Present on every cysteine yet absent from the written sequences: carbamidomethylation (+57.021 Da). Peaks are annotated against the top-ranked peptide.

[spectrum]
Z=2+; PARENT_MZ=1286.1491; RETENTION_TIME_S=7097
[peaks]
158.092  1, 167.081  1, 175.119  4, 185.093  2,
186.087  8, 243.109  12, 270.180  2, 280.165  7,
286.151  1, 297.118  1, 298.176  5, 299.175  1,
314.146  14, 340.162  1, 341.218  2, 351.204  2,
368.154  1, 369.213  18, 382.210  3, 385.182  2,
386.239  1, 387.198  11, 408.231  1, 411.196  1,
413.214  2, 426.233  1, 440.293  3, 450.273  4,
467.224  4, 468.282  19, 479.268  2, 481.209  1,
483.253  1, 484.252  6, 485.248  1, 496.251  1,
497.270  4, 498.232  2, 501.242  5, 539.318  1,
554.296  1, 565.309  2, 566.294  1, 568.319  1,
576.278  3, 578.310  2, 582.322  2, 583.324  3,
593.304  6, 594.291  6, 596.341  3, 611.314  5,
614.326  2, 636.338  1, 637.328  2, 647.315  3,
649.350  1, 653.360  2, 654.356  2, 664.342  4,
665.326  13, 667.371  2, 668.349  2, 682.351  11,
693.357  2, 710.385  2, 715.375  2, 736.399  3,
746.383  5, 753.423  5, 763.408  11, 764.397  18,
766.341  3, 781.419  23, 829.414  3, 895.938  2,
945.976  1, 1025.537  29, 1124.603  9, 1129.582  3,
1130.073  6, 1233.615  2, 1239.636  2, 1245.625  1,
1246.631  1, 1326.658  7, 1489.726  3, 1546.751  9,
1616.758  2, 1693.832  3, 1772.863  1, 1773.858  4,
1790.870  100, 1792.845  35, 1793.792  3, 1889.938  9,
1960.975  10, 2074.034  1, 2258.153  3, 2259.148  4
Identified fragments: y1 +R 175.119; y3 +PD 387.198; y4 +N 501.242; y5 +L 614.326; y6 +T 715.375; y7 +N 829.414; y10 +VPV 1124.603; y11 +D 1239.636; y12 +S 1326.658; y13 +Y 1489.726; y16 +PFG 1790.870; y16^2 895.938; y17 +V 1889.938; y18 +A 1960.975; y21 +PSI 2258.153; y21^2 1129.582; b2 +NA 186.087; b3 +G 243.109; b4 +A 314.146; b5 +P 411.196; b6 +S 498.232; b7 +I 611.314; b8 +A 682.351; b9 +V 781.419; b11 +PF 1025.537; b13 +GY 1245.625; b16 +SDV 1546.751; y16-H2O 1772.863; y16-NH3 1773.858; b4-NH3 297.118; b6-NH3 481.209; b7-H2O 593.304; b7-NH3 594.291; b8-H2O 664.342; b8-NH3 665.326; b9-H2O 763.408; b9-NH3 764.397; a2 158.092; a4 286.151; a7 583.324; a8 654.356; a9 753.423; internal PS-H2O 167.081; internal PS 185.093; internal PSI-H2O 280.165; internal PSI 298.176; internal APSI 369.213; internal TLNP 426.233; internal PSIAV 468.282; b13 13C 1246.631; y21 13C 2259.148
Best match: NAGAPSIAVPFGYSDVPVNTLNPDR
Confidence: confident, 99%
Modifications: none
Chemical formula: C114H175N31O37
Calculated monoisotopic mass: 2570.2765 Da
Bonds covered: 20 of 24
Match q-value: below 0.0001
From protein: Phosphoglycolate phosphatase (gph, Q1MFT5)
Species: Rhizobium johnstonii

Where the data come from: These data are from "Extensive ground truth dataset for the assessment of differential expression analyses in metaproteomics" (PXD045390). The digestion used trypsin. These are HCD spectra acquired on Orbitrap Exploris 480.